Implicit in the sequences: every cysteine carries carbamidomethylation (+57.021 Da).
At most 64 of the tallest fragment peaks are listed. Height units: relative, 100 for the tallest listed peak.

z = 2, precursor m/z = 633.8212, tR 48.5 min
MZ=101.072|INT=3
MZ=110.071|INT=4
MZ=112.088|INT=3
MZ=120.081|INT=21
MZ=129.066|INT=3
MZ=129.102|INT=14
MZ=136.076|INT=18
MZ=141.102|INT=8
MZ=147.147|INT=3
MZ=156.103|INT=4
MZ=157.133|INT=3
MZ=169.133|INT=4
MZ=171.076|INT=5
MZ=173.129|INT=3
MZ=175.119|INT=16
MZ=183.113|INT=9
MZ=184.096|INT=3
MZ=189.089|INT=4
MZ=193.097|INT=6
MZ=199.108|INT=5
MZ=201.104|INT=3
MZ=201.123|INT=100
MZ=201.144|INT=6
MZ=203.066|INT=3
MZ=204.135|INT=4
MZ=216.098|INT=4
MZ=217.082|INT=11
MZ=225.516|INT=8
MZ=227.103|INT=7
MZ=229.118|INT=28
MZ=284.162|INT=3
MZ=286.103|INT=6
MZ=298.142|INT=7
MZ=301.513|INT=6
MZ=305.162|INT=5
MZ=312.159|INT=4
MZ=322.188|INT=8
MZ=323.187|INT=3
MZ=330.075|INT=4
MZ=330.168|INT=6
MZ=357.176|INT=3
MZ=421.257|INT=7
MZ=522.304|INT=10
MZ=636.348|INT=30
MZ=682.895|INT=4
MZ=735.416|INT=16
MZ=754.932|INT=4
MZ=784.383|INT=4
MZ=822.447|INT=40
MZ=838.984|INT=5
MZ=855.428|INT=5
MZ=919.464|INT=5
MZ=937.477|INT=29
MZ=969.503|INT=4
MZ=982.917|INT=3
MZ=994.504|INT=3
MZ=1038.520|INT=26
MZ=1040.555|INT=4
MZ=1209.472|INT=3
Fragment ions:
201.123  a2+
822.447  y7+
636.348  y5+
937.477  y8+
229.118  b2+
1038.520  y9+
120.081  Imm-F
735.416  y6+
175.119  y1+
217.082  int(TD)
522.304  y4+
322.188  y2+
421.257  y3+
330.168  b3+
305.162  y2-NH3+
919.464  y8-H2O+
312.159  b3-H2O+
216.098  int(NT)
189.089  int(TD-CO)
112.088  Imm-R-NH3
203.066  int(DS)
Potential peptides:
1) DLTDSVNTVFR, 99%
Molecular formula: C54H87N15O20
Theoretical neutral mass: 1265.6252 Da
Share of listed intensity explained: 66%
Cleavages seen: 9 of 10
Order not shown by the fragments: D1-L2

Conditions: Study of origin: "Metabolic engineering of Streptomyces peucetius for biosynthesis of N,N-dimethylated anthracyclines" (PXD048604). Source species: Streptomyces peucetius subsp. caesius. Protein cleavage by trypsin. Fragmentation was carried out by HCD, with Q Exactive HF as the instrument.